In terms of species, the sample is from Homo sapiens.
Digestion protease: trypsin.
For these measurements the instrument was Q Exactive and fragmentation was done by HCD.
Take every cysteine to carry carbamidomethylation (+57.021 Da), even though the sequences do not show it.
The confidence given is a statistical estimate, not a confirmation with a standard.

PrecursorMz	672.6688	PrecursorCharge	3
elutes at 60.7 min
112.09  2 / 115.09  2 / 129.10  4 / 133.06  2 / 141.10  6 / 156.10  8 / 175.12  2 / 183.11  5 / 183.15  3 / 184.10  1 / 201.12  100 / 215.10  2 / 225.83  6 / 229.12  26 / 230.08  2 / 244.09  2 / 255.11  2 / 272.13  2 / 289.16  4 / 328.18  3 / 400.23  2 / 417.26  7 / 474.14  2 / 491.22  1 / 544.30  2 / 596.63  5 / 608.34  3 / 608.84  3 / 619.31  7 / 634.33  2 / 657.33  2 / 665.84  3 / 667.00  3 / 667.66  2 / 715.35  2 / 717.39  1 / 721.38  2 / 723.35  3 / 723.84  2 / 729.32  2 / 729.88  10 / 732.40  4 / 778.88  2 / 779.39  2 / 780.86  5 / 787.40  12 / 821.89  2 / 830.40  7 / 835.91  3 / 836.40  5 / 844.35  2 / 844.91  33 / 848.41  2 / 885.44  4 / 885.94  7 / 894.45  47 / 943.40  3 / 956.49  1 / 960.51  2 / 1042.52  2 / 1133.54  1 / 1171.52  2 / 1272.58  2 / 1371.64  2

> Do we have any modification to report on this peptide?
No modification to report.

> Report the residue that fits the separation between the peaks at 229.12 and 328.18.
Gap: 99.06 | Match: valine (V) | Residue mass: 99.07

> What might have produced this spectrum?
* DIVDDNEVRDLISDRNK 99%

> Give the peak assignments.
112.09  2 imm(R-NH3) / 115.09  2 ? / 129.10  4 y1-H2O / 133.06  2 ? / 141.10  6 ? / 156.10  8 ? / 175.12  2 ? / 183.11  5 ? / 183.15  3 ? / 184.10  1 ? / 201.12  100 a2 / 215.10  2 VD internal / 225.83  6 ? / 229.12  26 b2 / 230.08  2 DN internal / 244.09  2 NE internal / 255.11  2 ? / 272.13  2 RD internal / 289.16  4 ? / 328.18  3 b3 / 400.23  2 y3-NH3 / 417.26  7 y3 / 474.14  2 DDNE internal / 491.22  1 ? / 544.30  2 ? / 596.63  5 y15+++ / 608.34  3 y10++ / 608.84  3 ? / 619.31  7 y5 / 634.33  2 ? / 657.33  2 ? / 665.84  3 ? / 667.00  3 prec-NH3+++ / 667.66  2 ? / 715.35  2 ? / 717.39  1 ? / 721.38  2 ? / 723.35  3 ? / 723.84  2 ? / 729.32  2 ? / 729.88  10 y12++ / 732.40  4 y6 / 778.88  2 y13-NH3++ / 779.39  2 ? / 780.86  5 ? / 787.40  12 y13++ / 821.89  2 ? / 830.40  7 ? / 835.91  3 y14-H2O++ / 836.40  5 y14-NH3++ / 844.35  2 ? / 844.91  33 y14++ / 848.41  2 ? / 885.44  4 y15-H2O++ / 885.94  7 y15-NH3++ / 894.45  47 y15++ / 943.40  3 ? / 956.49  1 ? / 960.51  2 y8 / 1042.52  2 ? / 1133.54  1 ? / 1171.52  2 b10 / 1272.58  2 ? / 1371.64  2 ?